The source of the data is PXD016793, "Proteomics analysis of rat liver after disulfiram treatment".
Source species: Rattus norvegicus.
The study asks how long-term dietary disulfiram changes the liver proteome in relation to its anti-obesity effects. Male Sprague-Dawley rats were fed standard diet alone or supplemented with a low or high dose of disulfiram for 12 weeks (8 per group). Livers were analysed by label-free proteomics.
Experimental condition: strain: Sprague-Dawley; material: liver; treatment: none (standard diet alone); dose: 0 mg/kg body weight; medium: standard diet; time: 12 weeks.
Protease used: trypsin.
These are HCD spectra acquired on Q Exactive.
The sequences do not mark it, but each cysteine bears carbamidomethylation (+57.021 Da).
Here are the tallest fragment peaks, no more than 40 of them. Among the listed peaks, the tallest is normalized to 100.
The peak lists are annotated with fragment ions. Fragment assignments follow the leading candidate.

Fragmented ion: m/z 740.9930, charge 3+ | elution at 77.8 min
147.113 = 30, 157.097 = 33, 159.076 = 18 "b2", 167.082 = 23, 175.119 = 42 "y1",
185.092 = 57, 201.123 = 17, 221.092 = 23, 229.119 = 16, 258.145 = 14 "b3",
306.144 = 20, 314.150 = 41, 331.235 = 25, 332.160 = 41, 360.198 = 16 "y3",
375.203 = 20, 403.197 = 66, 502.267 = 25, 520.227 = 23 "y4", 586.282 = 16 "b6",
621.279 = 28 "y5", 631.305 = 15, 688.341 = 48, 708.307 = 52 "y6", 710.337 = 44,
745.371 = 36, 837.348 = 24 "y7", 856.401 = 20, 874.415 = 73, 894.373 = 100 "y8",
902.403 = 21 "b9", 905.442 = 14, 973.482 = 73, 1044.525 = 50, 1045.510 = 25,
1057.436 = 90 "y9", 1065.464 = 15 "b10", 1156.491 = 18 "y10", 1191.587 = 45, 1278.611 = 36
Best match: SAVEQACVGYVYGESTCGQR
Assignment confidence: very strong
Molecular formula: C91H141N27O34S2 | Error: -0.2 ppm | Explained intensity: 34% | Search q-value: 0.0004 | Source protein: Sterol carrier protein 2 (Scp2, P11915) | Position in protein: 55-74 | Observed mass: 2219.957 Da | Peptide ends: one end was not made by the enzyme | Order taken from the database: S1-A2, E4-A6, C7-G9, G18-Q19